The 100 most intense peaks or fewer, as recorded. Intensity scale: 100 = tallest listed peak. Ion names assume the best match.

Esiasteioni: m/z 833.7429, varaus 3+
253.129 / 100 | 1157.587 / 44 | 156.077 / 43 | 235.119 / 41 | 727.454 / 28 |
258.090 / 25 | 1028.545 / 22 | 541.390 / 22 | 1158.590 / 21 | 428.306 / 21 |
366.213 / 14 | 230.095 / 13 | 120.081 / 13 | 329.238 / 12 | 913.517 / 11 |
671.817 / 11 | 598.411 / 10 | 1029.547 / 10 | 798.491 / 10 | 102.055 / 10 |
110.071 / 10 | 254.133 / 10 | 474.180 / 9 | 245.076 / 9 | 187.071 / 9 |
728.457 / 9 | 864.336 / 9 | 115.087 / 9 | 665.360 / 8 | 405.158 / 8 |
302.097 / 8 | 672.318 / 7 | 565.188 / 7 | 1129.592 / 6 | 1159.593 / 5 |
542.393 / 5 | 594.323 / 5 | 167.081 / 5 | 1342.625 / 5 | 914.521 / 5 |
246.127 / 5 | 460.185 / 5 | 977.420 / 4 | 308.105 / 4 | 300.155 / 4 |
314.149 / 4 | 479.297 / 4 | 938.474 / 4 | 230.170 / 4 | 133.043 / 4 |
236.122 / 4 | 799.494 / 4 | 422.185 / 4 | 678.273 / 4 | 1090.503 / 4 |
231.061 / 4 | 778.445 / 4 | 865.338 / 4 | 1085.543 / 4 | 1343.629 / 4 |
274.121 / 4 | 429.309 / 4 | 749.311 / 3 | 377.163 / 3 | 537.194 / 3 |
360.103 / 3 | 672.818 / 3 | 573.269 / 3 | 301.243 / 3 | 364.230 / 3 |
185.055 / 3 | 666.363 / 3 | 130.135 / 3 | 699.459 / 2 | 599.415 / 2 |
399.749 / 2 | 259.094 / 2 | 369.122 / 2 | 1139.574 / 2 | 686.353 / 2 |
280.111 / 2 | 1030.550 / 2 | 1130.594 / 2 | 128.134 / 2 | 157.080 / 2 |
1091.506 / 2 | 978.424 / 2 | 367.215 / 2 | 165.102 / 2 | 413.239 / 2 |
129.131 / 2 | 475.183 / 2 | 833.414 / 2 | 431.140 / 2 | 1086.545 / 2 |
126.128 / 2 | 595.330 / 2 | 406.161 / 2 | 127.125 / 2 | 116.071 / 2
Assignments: y1 (156.077), y2 (253.129), y3 (366.213), y4 (479.297), y5 (594.323), y6 (665.360), y7 (778.445), y8 (938.474), y9 (1085.543), y11 (1342.625), y11++ (671.817), b1 (329.238), b2 (428.306), b3 (541.390), b4 (598.411), b5 (727.454), b6 (798.491), b7 (913.517), b8 (1028.545), b9 (1157.587), y2-H2O (235.119), b9-H2O (1139.574), a1 (301.243), a5 (699.459), a9 (1129.592), int(GE) (187.071), int(PC(cam)-CO) (230.095), int(DD) (231.061), int(DE) (245.076), int(C(cam)I-CO) (246.127), int(PC(cam)) (258.090), int(C(cam)I) (274.121), int(C(cam)F-CO) (280.111), int(LGE) (300.155), int(ADD) (302.097), int(C(cam)F) (308.105), int(DDE) (360.103), int(PC(cam)F) (405.158), int(IADL) (413.239), int(EADD) (431.140), int(C(cam)IAD) (460.185), int(PC(cam)FC(cam)) (565.188), int(PC(cam)FC(cam)I) (678.273), int(PC(cam)FC(cam)IA) (749.311), Imm-E (102.055), Imm-H (110.071), Imm-F (120.081), Imm-C(cam) (133.043), intact tag (230.170), tag reporter (126.128), tag reporter (127.125), tag reporter (128.134), tag reporter (129.131), tag reporter (130.135), y1 iso1 (157.080), y2-H2O iso1 (236.122), y2 iso1 (254.133), int(PC(cam)) iso1 (259.094), y3 iso1 (367.215), int(PC(cam)F) iso1 (406.161), b2 iso1 (429.309), b3 iso1 (542.393), y5 iso1 (595.330), b4 iso1 (599.415), y6 iso1 (666.363), y11++ iso1 (672.318), y11++ iso2 (672.818), b5 iso1 (728.457), b6 iso1 (799.494), b7 iso1 (914.521), b8 iso1 (1029.547), b8 iso2 (1030.550), y9 iso1 (1086.545), a9 iso1 (1130.594), b9 iso1 (1158.590), b9 iso2 (1159.593), y11 iso1 (1343.629)
First choice: (tmt)-VVLGEADDEPC(cam)FC(cam)IADLLPH
Match confidence: high, 99%
Competing matches: none close
Modifications: a TMT 6/10/11-plex tag on the N-terminus, carbamidomethylation on C11 and carbamidomethylation on C13
Chemical formula: C107[13C]4H172N25[15N]O35S2
Mass error: +1.8 ppm
Intensity explained: 89%
Bonds covered: 18 of 19
Measured neutral mass: 2498.207 Da

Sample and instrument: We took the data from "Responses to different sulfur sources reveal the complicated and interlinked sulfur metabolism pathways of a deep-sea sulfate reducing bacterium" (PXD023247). Sample origin: Oceanidesulfovibrio marinus. Conditions of this sample: run type: fraction series; strain: CS1; material: cells. Enzyme used for proteolysis: trypsin. Acquisition details: instrument Q Exactive Plus, fragmentation HCD.